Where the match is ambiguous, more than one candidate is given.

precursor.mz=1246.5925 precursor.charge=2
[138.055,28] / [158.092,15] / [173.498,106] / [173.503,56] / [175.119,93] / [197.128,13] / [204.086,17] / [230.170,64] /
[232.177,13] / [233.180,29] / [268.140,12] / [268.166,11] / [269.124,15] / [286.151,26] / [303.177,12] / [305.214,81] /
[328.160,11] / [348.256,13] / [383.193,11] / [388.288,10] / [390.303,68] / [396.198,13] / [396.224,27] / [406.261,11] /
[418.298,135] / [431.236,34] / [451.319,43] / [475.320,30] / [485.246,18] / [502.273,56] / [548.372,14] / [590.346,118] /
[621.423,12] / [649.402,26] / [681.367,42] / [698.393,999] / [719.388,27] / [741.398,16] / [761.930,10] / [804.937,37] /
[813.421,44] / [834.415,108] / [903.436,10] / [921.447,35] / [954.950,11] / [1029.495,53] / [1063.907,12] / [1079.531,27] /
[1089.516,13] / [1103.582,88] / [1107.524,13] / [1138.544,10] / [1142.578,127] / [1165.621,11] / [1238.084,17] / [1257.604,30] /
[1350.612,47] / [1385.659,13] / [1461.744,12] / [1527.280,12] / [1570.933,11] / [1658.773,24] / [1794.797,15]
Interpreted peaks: 175.119 is y1 +R | 303.177 is y2 +Q | 431.236 is y3 +Q | 502.273 is y4 +A | 698.393 is y6 +PV | 813.421 is y7 +D | 1029.495 is y9 +SE | 1142.578 is y10 +L | 1257.604 is y11 +D | 1385.659 is y12 +Q | 1658.773 is y14 +SW | 418.298 is b1 +(tmtpro)-L | 475.320 is b2 +G | 590.346 is b3 +D | 719.388 is b4 +E | 834.415 is b5 +D | 921.447 is b6 +S | 1107.524 is b7 +W | 1350.612 is b9 +QD | 1794.797 is b13 | 158.092 is y1-17 | 286.151 is y2-17 | 485.246 is y4-17 | 681.367 is y6-17 | 903.436 is b6-18 | 1089.516 is b7-18 | 390.303 is a1 | 1079.531 is a7 | 1238.084 is prec-17^2+ | 197.128 is internal PV | 268.166 is internal PVA | 328.160 is internal AQQ | 383.193 is internal DPVA | 396.224 is internal PVAQ | 305.214 is whole tag
Top hit: (tmtpro)-LGDEDSWQDLSEDPVAQQR 0.99
Modifications: a TMTpro tag on the N-terminus
Theoretical neutral mass: 2491.1788 Da
Matched intensity: 77%
Cleavages seen: 16 of 18
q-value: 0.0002
Protein's organism: Rattus norvegicus
Measured neutral mass: 2491.170 Da

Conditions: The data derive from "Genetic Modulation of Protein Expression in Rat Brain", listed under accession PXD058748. The biological source of the sample is Rattus norvegicus. Recorded for this sample: material: whole brain. Digest: trypsin. These are HCD spectra acquired on Orbitrap Fusion.